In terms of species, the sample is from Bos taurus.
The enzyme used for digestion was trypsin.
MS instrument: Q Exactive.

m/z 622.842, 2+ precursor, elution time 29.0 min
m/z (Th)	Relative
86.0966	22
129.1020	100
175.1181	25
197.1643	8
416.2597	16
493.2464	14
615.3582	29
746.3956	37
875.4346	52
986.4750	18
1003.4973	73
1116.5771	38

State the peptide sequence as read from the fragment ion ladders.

The precursor ion (m/z 622.842, charge 2+) has a neutral mass of 1243.669 Da.

y ladder (C-terminus first), start = water + proton (19.018):
y1 175.1181: +156.1003 = R
y3 416.2597: +241.1416 = possibly L/I + Q
y5 615.3582: +199.0985 = possibly A + Q
y6 746.3956: +131.0374 = M
y7 875.4346: +129.0390 = E
y8 1003.4973: +128.0627 = Q
y9 1116.5771: +113.0798 = L/I
Mass difference, last y ion to MH+: 128.10 = K

Together the steps give KLQEM(199.0985 Da)(241.1416 Da)R, with each open stretch written as its mass. Any L could be I.

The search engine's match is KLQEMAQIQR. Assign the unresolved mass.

The gap of 199.0985 is AQ, calculated 199.096.
The gap of 241.1416 is IQ, calculated 241.143.
The peptide's calculated mass is 1243.671 Da.

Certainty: 0.99
Matched peaks: imm L/I = 86.10, y1 = 175.12, y3 = 416.26, y8-18^2 = 493.25, y5 = 615.36, y6 = 746.40, y7 = 875.43, y8-17 = 986.48, y8 = 1003.50, y9 = 1116.58